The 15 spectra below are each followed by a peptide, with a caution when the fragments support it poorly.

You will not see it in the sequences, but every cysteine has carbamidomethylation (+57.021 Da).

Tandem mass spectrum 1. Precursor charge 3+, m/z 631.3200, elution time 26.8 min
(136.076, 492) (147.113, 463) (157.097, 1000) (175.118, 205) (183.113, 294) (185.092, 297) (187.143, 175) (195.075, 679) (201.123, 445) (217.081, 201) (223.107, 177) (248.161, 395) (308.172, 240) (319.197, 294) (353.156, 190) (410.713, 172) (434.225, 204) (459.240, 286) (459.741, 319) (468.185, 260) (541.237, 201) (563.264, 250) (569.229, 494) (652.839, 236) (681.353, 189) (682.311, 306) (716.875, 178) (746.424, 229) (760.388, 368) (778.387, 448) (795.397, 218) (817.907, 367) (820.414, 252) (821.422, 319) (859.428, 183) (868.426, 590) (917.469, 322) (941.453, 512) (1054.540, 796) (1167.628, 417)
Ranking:
#1 (carb)-ITDSAGHILYSKEDATK 0.99
Mods: carbamylation on the N-terminus; Formula: C81H130N22O30; Calculated mass: 1890.9323 Da; Error: +3.1 ppm; Intensity explained: 59%; Backbone bonds with an ion: 15 of 16; Order not shown by the fragments: S11-K12
Ion assignments: y1 at 147.113; y2 at 248.161; y3 at 319.197; y4 at 434.225; y5 at 563.264; y7 at 778.387; y8 at 941.453; y9 at 1054.540; y10 at 1167.628; y11++ at 652.839; y12++ at 681.353; y13++ at 716.875; y14++ at 760.388; y15++ at 817.907; y16++ at 868.426; b1 at 157.097; y16-H2O++ at 859.428; int TD at 217.081; int GHI at 308.172; int SAGH at 353.156; Imm-Y at 136.076

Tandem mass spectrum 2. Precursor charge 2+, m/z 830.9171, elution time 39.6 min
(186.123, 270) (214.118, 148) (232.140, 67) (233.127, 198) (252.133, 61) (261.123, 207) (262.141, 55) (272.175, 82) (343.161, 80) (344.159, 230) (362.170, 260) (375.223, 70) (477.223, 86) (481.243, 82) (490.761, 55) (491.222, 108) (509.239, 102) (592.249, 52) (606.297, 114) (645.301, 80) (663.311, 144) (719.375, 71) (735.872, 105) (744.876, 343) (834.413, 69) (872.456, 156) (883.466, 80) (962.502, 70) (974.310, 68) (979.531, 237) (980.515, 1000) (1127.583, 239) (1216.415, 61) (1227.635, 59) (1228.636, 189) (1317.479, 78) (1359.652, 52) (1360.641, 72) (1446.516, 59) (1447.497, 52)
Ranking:
#1 ATPYTFPGGTGHVIN(deam)K 0.90
Mods: deamidation on N15; Formula: C76H113N19O23; Calculated mass: 1659.8257 Da; Error: -3.6 ppm; Intensity explained: 61%; Backbone bonds with an ion: 7 of 15; Order not shown by the fragments: A1-T2, P3-Y4, G8-V13, N15-K16
Ion assignments: y2 at 262.141; y3 at 375.223; y9 at 883.466; y10 at 980.515; y10++ at 490.761; y11 at 1127.583; y12 at 1228.636; y14++ at 744.876; y10-H2O at 962.502; y14-H2O++ at 735.872; b3-H2O at 252.133; b6-H2O at 663.311; int PY-CO at 233.127; int PY at 261.123; int TPY-H2O at 344.159; int TPY at 362.170; int PYTF at 509.239

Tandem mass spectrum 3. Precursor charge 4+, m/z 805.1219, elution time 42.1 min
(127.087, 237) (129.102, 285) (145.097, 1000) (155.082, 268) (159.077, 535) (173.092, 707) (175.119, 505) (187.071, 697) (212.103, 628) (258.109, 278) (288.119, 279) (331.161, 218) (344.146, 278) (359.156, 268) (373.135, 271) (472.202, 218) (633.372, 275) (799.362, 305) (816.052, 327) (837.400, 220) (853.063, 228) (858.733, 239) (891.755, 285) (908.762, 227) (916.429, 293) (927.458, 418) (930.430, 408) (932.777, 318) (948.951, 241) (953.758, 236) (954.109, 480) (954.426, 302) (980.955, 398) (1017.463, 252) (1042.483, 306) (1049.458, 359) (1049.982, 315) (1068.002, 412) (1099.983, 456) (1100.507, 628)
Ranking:
#1 ATGEADVEFVTHEDAVAAM(ox)SKDKNNMQHR 0.90
Mods: oxidation on M19; Formula: C132H209N41O49S2; Calculated mass: 3216.4564 Da; Error: +0.6 ppm; Intensity explained: 58%; Backbone bonds with an ion: 10 of 28; Order not shown by the fragments: A1-T2, G3-E4, A5-D6, E8-H12, D14-K21, N24-H28
Ion assignments: y1 at 175.119; y6 at 799.362; y7 at 927.458; y8 at 1042.483; y16++ at 916.429; y17++ at 980.955; y22+++ at 858.733; y23+++ at 891.755; b2 at 173.092; b4 at 359.156; y17-CH4SO++ at 948.951; b2-H2O at 155.082; b3-H2O at 212.103; a2 at 145.097; a4 at 331.161; int TG at 159.077; int GE at 187.071; int GEA at 258.109; int TGE at 288.119; int DVE at 344.146; int GEAD at 373.135

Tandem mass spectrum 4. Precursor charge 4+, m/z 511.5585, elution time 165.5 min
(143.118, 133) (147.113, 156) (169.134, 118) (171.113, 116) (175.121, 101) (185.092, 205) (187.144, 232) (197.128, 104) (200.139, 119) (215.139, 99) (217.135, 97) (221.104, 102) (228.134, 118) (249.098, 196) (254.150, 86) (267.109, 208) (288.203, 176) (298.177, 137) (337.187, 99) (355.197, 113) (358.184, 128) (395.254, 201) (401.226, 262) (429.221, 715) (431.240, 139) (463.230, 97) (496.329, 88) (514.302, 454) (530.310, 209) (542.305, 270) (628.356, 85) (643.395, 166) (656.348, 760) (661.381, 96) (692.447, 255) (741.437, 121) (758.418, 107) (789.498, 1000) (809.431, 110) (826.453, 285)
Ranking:
#1 RSNAINIGLTTLPPVHVIK 0.99
Mods: none; Formula: C92H159N27O25; Calculated mass: 2042.2000 Da; Error: +2.4 ppm; Intensity explained: 71%; Backbone bonds with an ion: 9 of 18; Order not shown by the fragments: R1-N3, I7-G8, L9-L12, P14-V15, H16-I18
Ion assignments: y1 at 147.113; y4 at 496.329; y6 at 692.447; y7 at 789.498; y7++ at 395.254; b3 at 358.184; b4 at 429.221; b5 at 542.305; b6 at 656.348; b8 at 826.453; b8-NH3 at 809.431; a4 at 401.226; a6 at 628.356; int IG-CO at 143.118; int PV-CO at 169.134; int IG at 171.113; int LT-CO at 187.144; int PV at 197.128; int IN-CO at 200.139; int LT at 215.139; int IN at 228.134; int PPVH at 431.240; int PPVHV at 530.310; int PPVHVI at 643.395

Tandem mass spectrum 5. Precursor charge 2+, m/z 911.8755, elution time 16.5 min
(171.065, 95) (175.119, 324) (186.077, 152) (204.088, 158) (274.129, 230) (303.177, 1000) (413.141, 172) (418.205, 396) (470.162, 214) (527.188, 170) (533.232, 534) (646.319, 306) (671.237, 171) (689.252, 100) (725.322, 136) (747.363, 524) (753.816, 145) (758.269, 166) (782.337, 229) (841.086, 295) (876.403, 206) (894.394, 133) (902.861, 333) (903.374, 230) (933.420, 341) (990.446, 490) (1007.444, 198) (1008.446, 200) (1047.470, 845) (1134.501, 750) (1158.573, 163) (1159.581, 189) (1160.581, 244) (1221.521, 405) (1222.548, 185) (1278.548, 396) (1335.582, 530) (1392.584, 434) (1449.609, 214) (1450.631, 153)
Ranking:
#1 N(deam)GSGGGGGGSSGGGETLDDQR 0.99
Mods: deamidation on N1; Formula: C67H107N25O35; Calculated mass: 1821.7361 Da; Error: +0.2 ppm; Intensity explained: 80%; Backbone bonds with an ion: 18 of 20; Order not shown by the fragments: N1-S3
Ion assignments: y1 at 175.119; y2 at 303.177; y3 at 418.205; y4 at 533.232; y5 at 646.319; y6 at 747.363; y7 at 876.403; y8 at 933.420; y9 at 990.446; y10 at 1047.470; y11 at 1134.501; y12 at 1221.521; y13 at 1278.548; y14 at 1335.582; y15 at 1392.584; y16 at 1449.609; y16++ at 725.322; y17++ at 753.816; y18++ at 782.337; b10 at 689.252; b6-H2O at 413.141; b7-H2O at 470.162; b8-H2O at 527.188; b10-H2O at 671.237; b11-H2O at 758.269; prec-H2O++ at 902.861; prec-NH3++ at 903.374

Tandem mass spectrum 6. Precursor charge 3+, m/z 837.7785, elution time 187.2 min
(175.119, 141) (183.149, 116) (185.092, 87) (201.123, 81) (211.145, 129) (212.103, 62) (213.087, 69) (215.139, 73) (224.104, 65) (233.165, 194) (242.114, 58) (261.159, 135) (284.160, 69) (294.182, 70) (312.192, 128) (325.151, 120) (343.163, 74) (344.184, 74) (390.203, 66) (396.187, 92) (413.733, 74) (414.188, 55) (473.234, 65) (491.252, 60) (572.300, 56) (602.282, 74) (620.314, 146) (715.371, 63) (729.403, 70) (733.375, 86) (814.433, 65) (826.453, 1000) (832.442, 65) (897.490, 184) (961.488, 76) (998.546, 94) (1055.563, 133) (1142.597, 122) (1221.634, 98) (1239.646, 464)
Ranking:
#1 FLETELVEPLTPSGTAPNQAQLR 0.99
Mods: none; Formula: C111H179N29O37; Calculated mass: 2510.3017 Da; Error: +4.8 ppm; Intensity explained: 86%; Backbone bonds with an ion: 14 of 22; Order not shown by the fragments: F1-L2, E5-L6, P9-T11, N18-L22
Ion assignments: y1 at 175.119; y6 at 729.403; y7 at 826.453; y7++ at 413.733; y8 at 897.490; y9 at 998.546; y10 at 1055.563; y11 at 1142.597; y12 at 1239.646; b2 at 261.159; b3 at 390.203; b4 at 491.252; b6 at 733.375; b7 at 832.442; b8 at 961.488; y12-H2O at 1221.634; b4-H2O at 473.234; b5-H2O at 602.282; b6-H2O at 715.371; b7-H2O at 814.433; a2 at 233.165; int PL-CO at 183.149; int PS at 185.092; int PL at 211.145; int PN at 212.103; int LT at 215.139; int PSG-H2O at 224.104; int PSG at 242.114; int PLT-H2O at 294.182; int PLT at 312.192; int TPSG at 343.163; int LET at 344.184

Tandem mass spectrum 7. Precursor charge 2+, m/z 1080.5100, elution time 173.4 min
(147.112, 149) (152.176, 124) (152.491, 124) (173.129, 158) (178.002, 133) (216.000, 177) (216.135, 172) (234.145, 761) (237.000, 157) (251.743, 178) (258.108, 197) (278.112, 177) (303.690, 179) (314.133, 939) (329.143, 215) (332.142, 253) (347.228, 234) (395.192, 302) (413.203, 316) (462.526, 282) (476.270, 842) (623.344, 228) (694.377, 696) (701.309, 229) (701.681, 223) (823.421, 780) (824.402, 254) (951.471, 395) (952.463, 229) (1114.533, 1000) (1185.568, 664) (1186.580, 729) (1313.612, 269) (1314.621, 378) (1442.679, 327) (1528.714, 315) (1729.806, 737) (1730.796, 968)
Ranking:
#1 Q(deam)TTVSNSQQAYQEAFEISK 0.95
Mods: deamidation on Q1; Formula: C92H142N24O36; Calculated mass: 2159.0019 Da; Error: +1.7 ppm; Intensity explained: 79%; Backbone bonds with an ion: 14 of 18; Order not shown by the fragments: Q1-T3, S5-N6, S7-Q8
Ion assignments: y1 at 147.112; y2 at 234.145; y3 at 347.228; y4 at 476.270; y5 at 623.344; y6 at 694.377; y7 at 823.421; y8 at 951.471; y9 at 1114.533; y10 at 1185.568; y11 at 1313.612; y13 at 1528.714; y15 at 1729.806; b3 at 332.142; y2-H2O at 216.135; b3-H2O at 314.133; b4-H2O at 413.203; b7-H2O at 701.309; int QE at 258.108; int QEA at 329.143; y10 isotope at 1186.580; y11 isotope at 1314.621; y15 isotope at 1730.796

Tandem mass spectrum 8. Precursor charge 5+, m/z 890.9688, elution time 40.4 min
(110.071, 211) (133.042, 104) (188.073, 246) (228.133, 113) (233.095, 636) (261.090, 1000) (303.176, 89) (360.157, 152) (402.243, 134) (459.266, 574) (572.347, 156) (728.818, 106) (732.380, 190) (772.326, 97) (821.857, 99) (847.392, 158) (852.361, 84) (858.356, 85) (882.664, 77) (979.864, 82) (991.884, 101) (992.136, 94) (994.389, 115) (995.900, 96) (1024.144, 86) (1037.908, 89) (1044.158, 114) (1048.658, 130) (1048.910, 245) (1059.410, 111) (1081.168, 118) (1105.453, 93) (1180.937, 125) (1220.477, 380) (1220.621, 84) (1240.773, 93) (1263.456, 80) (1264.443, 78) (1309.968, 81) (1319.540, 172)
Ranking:
#1 MEVQGEEEKREDKEDEEDEEDDDVSHVDEEDCLGVQR 0.60
#2 anything else 0.40
Ion assignments: y2 at 303.176; y3 at 402.243; y4 at 459.266; y5 at 572.347; y6 at 732.380; y12++ at 728.818; b2 at 261.090; b3 at 360.157; a2 at 233.095; int VQ at 228.133; Imm-H at 110.071; Imm-C(cam) at 133.042

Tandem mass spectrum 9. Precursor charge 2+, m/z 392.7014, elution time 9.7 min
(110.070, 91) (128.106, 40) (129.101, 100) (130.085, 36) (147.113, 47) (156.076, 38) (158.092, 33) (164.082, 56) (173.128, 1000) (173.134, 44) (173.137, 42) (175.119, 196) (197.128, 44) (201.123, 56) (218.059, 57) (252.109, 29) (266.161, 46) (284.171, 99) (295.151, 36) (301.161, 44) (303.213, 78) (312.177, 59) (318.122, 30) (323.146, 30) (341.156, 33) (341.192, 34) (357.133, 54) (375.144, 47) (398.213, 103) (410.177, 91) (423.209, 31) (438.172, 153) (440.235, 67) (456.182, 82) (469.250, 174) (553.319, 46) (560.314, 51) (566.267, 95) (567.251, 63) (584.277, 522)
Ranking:
#1 SIN(deam)AGGHK 0.99
Mods: deamidation on N3; Formula: C32H53N11O12; Calculated mass: 783.3875 Da; Error: +0.9 ppm; Intensity explained: 61%; Backbone bonds with an ion: 6 of 7; Order not shown by the fragments: S1-I2
Ion assignments: y1 at 147.113; y2 at 284.171; y3 at 341.192; y4 at 398.213; y5 at 469.250; y6 at 584.277; b2 at 201.123; y1-H2O at 129.101; y1-NH3 at 130.085; y2-H2O at 266.161; y6-NH3 at 567.251; a2 at 173.128; int GGH at 252.109; int AGGH at 323.146; Imm-H at 110.070

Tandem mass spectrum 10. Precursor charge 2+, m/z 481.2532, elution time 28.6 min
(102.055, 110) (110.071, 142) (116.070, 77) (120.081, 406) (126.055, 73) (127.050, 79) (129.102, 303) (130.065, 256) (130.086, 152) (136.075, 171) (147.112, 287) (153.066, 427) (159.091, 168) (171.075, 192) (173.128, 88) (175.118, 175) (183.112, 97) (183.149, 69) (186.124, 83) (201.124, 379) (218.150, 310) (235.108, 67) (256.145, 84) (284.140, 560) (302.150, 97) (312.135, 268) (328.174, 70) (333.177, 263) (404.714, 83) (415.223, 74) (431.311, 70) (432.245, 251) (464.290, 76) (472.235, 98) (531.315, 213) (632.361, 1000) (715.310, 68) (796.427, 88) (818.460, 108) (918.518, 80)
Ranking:
#1 (ac)-TWTVVDAK 0.99
Mods: acetylation on the N-terminus; Formula: C44H68N10O14; Calculated mass: 960.4916 Da; Error: +0.2 ppm; Intensity explained: 50%; Backbone bonds with an ion: 6 of 7; Order not shown by the fragments: T1-W2
Ion assignments: y1 at 147.112; y2 at 218.150; y3 at 333.177; y4 at 432.245; y5 at 531.315; y6 at 632.361; y1-H2O at 129.102; y1-NH3 at 130.086; y2-NH3 at 201.124; y4-NH3 at 415.223; b2-H2O at 312.135; a1 at 116.070; a2 at 302.150; Imm-W at 159.091

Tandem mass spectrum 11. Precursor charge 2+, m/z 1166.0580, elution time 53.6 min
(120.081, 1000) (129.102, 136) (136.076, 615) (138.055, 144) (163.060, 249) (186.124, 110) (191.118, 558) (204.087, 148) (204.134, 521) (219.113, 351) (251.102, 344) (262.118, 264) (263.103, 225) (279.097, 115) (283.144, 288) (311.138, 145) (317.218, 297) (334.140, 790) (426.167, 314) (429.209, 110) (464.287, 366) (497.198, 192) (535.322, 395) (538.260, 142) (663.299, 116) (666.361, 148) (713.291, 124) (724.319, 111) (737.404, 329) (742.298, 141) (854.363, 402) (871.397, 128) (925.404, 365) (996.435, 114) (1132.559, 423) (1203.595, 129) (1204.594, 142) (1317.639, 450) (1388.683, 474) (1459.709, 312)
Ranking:
#1 AFDYFNLAANAGNSHAMAFLGK as its M+1 isotope 0.90
Mods: none; Formula: C106H152N28O30S; Calculated mass: 2329.0950 Da; Intensity explained: 85%; Backbone bonds with an ion: 14 of 21; Order not shown by the fragments: A1-F2, F5-L7, G12-H15, G21-K22
Ion assignments: y2 at 204.134; y3 at 317.218; y4 at 464.287; y5 at 535.322; y6 at 666.361; y7 at 737.404; y11 at 1132.559; y12 at 1203.595; y13 at 1317.639; y14 at 1388.683; y15 at 1459.709; b2 at 219.113; b3 at 334.140; b4 at 497.198; b7 at 871.397; y1-H2O at 129.102; y2-H2O at 186.124; b8-NH3 at 925.404; a2 at 191.118; int DY-CO at 251.102; int FN at 262.118; int FD at 263.103; int DY at 279.097; int YF-CO at 283.144; int YF at 311.138; int FDY at 426.167; Imm-F at 120.081; Imm-Y at 136.076; y12 isotope at 1204.594

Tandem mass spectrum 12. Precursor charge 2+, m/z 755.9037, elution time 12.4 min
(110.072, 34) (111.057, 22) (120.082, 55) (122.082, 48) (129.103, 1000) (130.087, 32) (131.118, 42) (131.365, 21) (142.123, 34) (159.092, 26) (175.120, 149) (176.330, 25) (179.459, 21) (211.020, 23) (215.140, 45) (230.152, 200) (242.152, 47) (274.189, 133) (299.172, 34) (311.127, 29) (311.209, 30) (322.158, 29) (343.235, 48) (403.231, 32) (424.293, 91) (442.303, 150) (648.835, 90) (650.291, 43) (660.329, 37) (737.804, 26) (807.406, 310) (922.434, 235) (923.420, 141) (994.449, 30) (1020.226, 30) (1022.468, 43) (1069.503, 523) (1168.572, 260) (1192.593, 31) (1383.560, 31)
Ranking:
#1 ITKVFDFAGEEVR 0.99
Mods: none; Formula: C69H107N17O21; Calculated mass: 1509.7827 Da; Error: +6.7 ppm; Intensity explained: 56%; Backbone bonds with an ion: 9 of 12; Order not shown by the fragments: I1-T2, A8-E10
Ion assignments: y1 at 175.120; y2 at 274.189; y3 at 403.231; y6 at 660.329; y7 at 807.406; y8 at 922.434; y9 at 1069.503; y10 at 1168.572; y11++ at 648.835; b2 at 215.140; b3 at 343.235; b4 at 442.303; y6-NH3++ at 322.158; b4-H2O at 424.293; int TK at 230.152; Imm-F at 120.082

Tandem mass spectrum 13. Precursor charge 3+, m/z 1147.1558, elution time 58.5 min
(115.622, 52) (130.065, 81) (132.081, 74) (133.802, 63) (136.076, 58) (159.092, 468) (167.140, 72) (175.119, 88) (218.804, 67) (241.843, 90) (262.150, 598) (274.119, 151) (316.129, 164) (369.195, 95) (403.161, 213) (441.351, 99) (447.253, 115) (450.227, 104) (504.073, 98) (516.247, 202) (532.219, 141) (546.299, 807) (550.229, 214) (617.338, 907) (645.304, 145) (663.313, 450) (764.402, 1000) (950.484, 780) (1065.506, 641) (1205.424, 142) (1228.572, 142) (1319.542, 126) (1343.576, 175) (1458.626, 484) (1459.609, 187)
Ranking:
#1 ISWEFPESSSSEEEENLDDYDWFAGNISR as its M+1 isotope 0.60
#2 ISWEFPESSSSEEEEN(deam)LDDYDWFAGNISR 0.25
A deamidated peptide is hard to tell from a heavier isotope of the unmodified one.
Ion assignments (top candidate): y1 at 175.119; y2 at 262.150; y5 at 546.299; y6 at 617.338; y7 at 764.402; y8 at 950.484; y9 at 1065.506; y10 at 1228.572; y12 at 1458.626; b4 at 516.247; b5 at 663.313; b3-H2O at 369.195; b5-H2O at 645.304; int SW at 274.119; int WE at 316.129; int SWE at 403.161; int SWEF at 550.229; Imm-Y at 136.076; Imm-W at 159.092

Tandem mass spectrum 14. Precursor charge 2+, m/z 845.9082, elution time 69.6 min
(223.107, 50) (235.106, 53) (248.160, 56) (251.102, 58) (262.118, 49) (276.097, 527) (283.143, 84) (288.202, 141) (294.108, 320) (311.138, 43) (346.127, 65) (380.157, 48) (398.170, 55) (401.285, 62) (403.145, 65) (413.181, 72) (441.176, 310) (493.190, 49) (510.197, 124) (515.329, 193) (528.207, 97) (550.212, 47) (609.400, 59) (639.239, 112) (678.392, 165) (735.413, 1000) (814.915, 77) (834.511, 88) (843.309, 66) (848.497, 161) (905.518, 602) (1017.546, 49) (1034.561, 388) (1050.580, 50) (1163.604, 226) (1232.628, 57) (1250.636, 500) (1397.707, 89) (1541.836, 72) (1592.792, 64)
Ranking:
#1 (carb)-SYFSEEGIGYNIIR 0.99
Mods: carbamylation on the N-terminus; Formula: C76H111N19O25; Calculated mass: 1689.7999 Da; Error: +1.2 ppm; Intensity explained: 89%; Backbone bonds with an ion: 11 of 13; Order not shown by the fragments: S1-Y2, I13-R14
Ion assignments: y2 at 288.202; y3 at 401.285; y4 at 515.329; y5 at 678.392; y6 at 735.413; y7 at 848.497; y8 at 905.518; y9 at 1034.561; y10 at 1163.604; y11 at 1250.636; y12 at 1397.707; b2 at 294.108; b3 at 441.176; b4 at 528.207; b7 at 843.309; y11-H2O at 1232.628; b2-H2O at 276.097; b4-H2O at 510.197; b5-H2O at 639.239; a3 at 413.181; int FS at 235.106; int YF-CO at 283.143; int YF at 311.138; int SEE at 346.127; int YFS-H2O at 380.157; int YFS at 398.170; int SEEG at 403.145; int FSEE at 493.190

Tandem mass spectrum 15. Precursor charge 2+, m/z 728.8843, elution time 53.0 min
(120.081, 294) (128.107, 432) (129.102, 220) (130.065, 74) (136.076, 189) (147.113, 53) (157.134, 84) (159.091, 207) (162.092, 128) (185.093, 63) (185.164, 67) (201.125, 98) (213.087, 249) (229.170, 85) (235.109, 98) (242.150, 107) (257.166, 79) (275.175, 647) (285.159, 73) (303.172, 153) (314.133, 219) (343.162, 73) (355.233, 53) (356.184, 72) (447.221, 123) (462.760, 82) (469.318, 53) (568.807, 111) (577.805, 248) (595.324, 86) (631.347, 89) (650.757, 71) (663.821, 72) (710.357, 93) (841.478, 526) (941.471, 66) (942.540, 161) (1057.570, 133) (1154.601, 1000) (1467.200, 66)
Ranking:
#1 (ac)-LFPDTPLALDANK 0.99
Mods: acetylation on the N-terminus; Formula: C67H105N15O21; Calculated mass: 1455.7609 Da; Error: -4.7 ppm; Intensity explained: 69%; Backbone bonds with an ion: 7 of 12; Order not shown by the fragments: L1-F2, P6-L7, A8-L9, D10-N12
Ion assignments: y1 at 147.113; y4 at 447.221; y6 at 631.347; y8 at 841.478; y9 at 942.540; y10 at 1057.570; y11 at 1154.601; y11++ at 577.805; b2 at 303.172; y1-H2O at 129.102; y9-H2O++ at 462.760; y11-H2O++ at 568.807; b2-H2O at 285.159; a1 at 128.107; a2 at 275.175; int PD-CO at 185.093; int PD at 213.087; Imm-F at 120.081

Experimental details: Sample from Homo sapiens. Enzymatic digestion was performed using trypsin. Precursors were fragmented using HCD.